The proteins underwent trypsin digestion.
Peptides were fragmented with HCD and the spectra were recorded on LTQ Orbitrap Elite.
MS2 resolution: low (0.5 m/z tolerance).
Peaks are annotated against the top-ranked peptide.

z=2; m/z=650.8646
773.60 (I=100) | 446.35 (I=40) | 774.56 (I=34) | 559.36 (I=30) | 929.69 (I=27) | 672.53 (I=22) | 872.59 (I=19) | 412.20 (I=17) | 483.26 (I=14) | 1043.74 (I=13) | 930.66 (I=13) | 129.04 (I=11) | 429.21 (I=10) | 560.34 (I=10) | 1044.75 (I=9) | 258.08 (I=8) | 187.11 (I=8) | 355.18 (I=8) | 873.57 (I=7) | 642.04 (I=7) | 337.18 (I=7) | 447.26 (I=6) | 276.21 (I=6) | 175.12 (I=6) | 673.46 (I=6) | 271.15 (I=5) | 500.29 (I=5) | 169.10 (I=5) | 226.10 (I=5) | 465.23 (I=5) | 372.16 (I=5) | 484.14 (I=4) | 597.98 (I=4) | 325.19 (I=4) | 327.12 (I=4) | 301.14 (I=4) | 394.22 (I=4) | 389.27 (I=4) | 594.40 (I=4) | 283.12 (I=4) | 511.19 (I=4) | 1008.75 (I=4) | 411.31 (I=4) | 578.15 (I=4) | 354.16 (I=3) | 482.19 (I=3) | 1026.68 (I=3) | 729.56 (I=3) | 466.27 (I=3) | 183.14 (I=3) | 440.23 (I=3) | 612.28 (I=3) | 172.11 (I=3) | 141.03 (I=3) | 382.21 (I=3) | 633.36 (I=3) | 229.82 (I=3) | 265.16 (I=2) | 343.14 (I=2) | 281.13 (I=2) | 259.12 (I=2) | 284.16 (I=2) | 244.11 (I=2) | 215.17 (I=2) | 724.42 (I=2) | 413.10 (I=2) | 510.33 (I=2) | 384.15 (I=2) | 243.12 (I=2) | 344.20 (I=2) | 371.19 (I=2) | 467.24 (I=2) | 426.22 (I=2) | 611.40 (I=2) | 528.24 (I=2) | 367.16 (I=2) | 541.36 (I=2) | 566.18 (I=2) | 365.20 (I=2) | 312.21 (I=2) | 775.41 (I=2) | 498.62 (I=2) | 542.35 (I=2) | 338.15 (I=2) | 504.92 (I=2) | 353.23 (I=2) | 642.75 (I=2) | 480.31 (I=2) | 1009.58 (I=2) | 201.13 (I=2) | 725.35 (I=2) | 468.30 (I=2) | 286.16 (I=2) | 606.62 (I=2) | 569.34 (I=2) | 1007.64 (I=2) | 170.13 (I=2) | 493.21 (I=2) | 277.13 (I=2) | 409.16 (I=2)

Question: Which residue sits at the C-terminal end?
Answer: Arginine, R.

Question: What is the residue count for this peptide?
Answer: 13 residues in total.

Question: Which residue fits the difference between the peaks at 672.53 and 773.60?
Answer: The gap equals 101.07 and corresponds to threonine (T), which has a residue mass of 101.05.

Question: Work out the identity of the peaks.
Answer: 175.12 (y1 +R), 276.21 (y2 +T), 389.27 (y3 +L), 446.35 (y4 +G), 559.36 (y5 +I), 672.53 (y6 +I), 773.60 (y7 +T), 872.59 (y8 +V), 929.69 (y9 +G), 1043.74 (y10 +N), 129.04 (b2 +AG), 258.08 (b3 +E), 372.16 (b4 +N), 429.21 (b5 +G), 528.24 (b6 +V), 541.36 (y5-H2O), 1026.68 (y10-NH3), 354.16 (b4-H2O), 355.18 (b4-NH3), 412.20 (b5-NH3), 510.33 (b6-H2O), 511.19 (b6-NH3), 611.40 (b7-H2O), 612.28 (b7-NH3), 724.42 (b8-H2O), 1007.64 (b11-H2O), 500.29 (a6), 413.10 (b5-NH3 isotope), 447.26 (y4 isotope), 560.34 (y5 isotope), 673.46 (y6 isotope), 774.56 (y7 isotope), 873.57 (y8 isotope), 930.66 (y9 isotope), 1044.75 (y10 isotope)

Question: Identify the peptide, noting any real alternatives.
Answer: AGENGVTIIGLTR
Chance of being right: 0.99

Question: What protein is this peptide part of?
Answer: Transcription attenuation protein MtrB (Ccel_1460, B8I1Y8, Ruminiclostridium cellulolyticum), residues 17 to 29.

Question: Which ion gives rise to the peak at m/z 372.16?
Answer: m/z 372.16 is assigned as b4, that is, the first 4 residues (AGEN), charge 1+.